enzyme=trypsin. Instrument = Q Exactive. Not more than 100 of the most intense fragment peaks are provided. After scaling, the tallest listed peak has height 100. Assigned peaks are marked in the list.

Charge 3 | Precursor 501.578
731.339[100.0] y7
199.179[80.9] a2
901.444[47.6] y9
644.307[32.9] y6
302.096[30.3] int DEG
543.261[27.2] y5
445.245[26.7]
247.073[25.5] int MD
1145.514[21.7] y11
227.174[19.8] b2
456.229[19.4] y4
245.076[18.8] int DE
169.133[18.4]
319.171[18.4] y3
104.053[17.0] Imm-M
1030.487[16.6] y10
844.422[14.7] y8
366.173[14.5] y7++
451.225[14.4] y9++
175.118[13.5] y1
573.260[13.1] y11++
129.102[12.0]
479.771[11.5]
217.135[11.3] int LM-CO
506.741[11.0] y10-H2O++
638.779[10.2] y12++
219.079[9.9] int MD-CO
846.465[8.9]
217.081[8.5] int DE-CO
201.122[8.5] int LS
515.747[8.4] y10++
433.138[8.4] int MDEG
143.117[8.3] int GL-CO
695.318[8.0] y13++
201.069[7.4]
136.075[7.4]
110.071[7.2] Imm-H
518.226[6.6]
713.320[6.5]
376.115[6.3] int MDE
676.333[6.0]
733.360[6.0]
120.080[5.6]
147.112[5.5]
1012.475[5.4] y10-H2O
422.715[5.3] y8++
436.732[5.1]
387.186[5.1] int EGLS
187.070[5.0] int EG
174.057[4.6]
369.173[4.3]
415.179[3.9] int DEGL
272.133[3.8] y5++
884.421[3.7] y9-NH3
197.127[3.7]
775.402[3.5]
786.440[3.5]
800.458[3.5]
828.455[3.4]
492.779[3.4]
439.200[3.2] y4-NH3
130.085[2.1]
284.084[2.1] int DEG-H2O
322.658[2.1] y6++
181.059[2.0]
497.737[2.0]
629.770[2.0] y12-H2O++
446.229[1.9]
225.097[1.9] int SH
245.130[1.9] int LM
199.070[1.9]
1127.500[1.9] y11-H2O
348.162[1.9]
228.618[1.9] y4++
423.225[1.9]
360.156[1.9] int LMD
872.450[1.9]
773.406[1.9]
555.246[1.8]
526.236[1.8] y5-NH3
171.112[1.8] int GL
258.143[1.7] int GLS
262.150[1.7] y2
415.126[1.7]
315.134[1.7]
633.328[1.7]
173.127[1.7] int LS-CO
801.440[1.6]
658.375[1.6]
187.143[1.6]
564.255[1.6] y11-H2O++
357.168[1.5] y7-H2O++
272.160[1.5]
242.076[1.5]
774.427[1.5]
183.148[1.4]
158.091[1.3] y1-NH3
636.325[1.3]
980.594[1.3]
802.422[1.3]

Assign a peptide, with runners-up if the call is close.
{"LLMDEGLSTSHGSR": 0.99}

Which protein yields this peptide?
COL6A (MEDL_57093, A0A8S3UHC9), residues 69 to 82.

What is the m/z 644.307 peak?
mz=644.307; ion=y6; description=the last 6 residues (TSHGSR), charge 1+

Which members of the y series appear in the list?
y1, y2, y3, y4, y5, y6, y7, y8, y9, y10, y11, y12 and y13.

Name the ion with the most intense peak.
mz=731.339; ion=y7; description=the last 7 residues (STSHGSR), charge 1+